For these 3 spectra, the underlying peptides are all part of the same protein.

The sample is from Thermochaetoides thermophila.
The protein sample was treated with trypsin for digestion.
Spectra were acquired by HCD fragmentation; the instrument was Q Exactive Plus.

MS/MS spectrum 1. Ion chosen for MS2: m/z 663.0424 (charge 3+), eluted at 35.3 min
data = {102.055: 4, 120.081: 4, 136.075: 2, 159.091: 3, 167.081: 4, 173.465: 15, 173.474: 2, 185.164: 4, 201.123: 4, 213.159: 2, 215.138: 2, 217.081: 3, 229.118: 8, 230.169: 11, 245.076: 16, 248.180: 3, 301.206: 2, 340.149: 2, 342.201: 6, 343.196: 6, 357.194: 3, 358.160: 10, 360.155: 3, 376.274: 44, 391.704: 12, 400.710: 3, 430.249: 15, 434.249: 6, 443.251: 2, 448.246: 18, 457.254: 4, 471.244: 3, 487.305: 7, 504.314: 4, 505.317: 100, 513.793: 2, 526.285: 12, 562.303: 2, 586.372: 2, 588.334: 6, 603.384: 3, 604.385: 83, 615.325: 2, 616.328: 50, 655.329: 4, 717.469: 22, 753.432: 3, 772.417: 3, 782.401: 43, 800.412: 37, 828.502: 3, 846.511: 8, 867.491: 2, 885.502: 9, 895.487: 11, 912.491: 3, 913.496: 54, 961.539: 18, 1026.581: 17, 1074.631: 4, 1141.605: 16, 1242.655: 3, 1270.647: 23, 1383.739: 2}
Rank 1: [TMT6plex]-AEWPSLLDELVEK[TMT6plex] (99%)
Peak identities: 102.055 = immonium E, 159.091 = immonium W, 185.164 = int(LV-CO), 201.123 = int(SL), 213.159 = int(LV), 217.081 = int(DE-CO), 229.118 = int(LD), 230.169 = tag ion, 245.076 = int(DE), 301.206 = b1, 340.149 = int(LDE-H2O), 342.201 = int(LLD), 358.160 = int(LDE), 376.274 = y1, 430.249 = b2, 471.244 = int(LLDE), 487.305 = y2-H2O, 505.317 = y2, 526.285 = int(PSLLD), 586.372 = y3-H2O, 588.334 = a3, 604.385 = y3, 616.328 = b3, 655.329 = int(PSLLDE), 717.469 = y4, 772.417 = a5, 782.401 = b5-H2O, 800.412 = b5, 828.502 = y5-H2O, 846.511 = y5, 885.502 = a6, 895.487 = b6-H2O, 913.496 = b6, 961.539 = y6, 1026.581 = b7, 1074.631 = y7, 1141.605 = b8, 1242.655 = a9, 1270.647 = b9, 1383.739 = b10

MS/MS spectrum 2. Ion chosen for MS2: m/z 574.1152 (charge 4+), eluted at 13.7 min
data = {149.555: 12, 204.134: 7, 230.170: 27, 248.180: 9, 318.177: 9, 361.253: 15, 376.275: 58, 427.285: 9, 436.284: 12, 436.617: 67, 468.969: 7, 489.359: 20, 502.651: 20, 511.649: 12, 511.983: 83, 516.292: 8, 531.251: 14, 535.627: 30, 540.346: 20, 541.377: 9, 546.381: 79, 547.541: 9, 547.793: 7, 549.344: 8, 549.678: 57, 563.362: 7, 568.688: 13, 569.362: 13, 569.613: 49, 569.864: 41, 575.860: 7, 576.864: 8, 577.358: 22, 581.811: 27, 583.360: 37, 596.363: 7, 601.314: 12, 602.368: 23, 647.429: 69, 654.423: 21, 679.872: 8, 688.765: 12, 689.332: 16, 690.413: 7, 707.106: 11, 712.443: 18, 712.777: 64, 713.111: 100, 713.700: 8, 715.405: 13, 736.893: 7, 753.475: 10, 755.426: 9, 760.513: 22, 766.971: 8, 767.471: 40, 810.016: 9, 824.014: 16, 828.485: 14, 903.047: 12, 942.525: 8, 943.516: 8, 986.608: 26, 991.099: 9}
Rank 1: [TMT6plex]-HK[TMT6plex]K[TMT6plex]PEPELTGLK[TMT6plex] (99%)
Peak identities: 230.170 = tag ion, 361.253 = b3 3+, 376.275 = y1, 436.617 = b5 3+, 468.969 = b6 3+, 489.359 = y2, 511.983 = b7 3+, 541.377 = b3 2+, 546.381 = y3, 549.678 = b8 3+, 569.613 = precursor-H2O 4+, 569.864 = precursor-NH3 4+, 583.360 = b9 3+, 602.368 = b10 3+, 647.429 = y4, 654.423 = b5 2+, 760.513 = y5, 767.471 = b7 2+, 824.014 = b8 2+, 903.047 = b10 2+, 986.608 = y7

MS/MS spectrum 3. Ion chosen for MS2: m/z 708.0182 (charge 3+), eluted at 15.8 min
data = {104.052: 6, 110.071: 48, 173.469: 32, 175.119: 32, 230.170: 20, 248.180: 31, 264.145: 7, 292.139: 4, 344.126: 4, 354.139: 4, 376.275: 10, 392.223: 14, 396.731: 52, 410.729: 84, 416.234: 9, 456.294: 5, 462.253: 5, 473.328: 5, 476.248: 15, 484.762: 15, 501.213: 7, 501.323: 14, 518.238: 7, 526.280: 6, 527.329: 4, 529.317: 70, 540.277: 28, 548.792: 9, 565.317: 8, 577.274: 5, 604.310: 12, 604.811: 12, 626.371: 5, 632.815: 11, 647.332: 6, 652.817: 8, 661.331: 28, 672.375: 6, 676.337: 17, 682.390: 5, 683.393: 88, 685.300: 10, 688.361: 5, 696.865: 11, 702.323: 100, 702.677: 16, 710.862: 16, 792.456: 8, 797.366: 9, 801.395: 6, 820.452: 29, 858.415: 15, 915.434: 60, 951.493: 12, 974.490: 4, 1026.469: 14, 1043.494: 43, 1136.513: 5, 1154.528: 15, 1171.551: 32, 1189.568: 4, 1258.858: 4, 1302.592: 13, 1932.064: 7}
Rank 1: [TMT6plex]-EGIPGHMQQGGVPSPMDR (99%)
Peak identities: 104.052 = immonium M, 110.071 = immonium H, 175.119 = y1, 230.170 = tag ion, 292.139 = int(PGH), 344.126 = int(PMD), 410.729 = b6 2+, 416.234 = b2, 476.248 = b7 2+, 501.213 = y4-NH3, 501.323 = a3, 518.238 = y4, 529.317 = b3, 540.277 = b8 2+, 577.274 = y11-H2O 2+, 604.310 = b9 2+, 604.811 = b9 2+ iso1, 626.371 = b4, 632.815 = b10 2+, 652.817 = b11-NH3 2+, 661.331 = b11 2+, 683.393 = b5, 685.300 = y6-NH3, 702.323 = y6, 710.862 = b12 2+, 792.456 = a6, 797.366 = y15 2+, 801.395 = y7, 820.452 = b6, 858.415 = y8, 915.434 = y9, 951.493 = b7, 1026.469 = y10-NH3, 1043.494 = y10, 1154.528 = y11-NH3, 1171.551 = y11, 1302.592 = y12

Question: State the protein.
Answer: ATP-dependent 6-phosphofructokinase (CTHT_0014530, G0S1R4, Chaetomium thermophilum).

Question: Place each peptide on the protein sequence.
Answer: AEWPSLLDELVEK (270-282), EGIPGHMQQGGVPSPMDR (814-831), HKKPEPELTGLK (914-925).

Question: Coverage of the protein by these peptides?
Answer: They cover 5% of the protein, 43 of its 936 residues.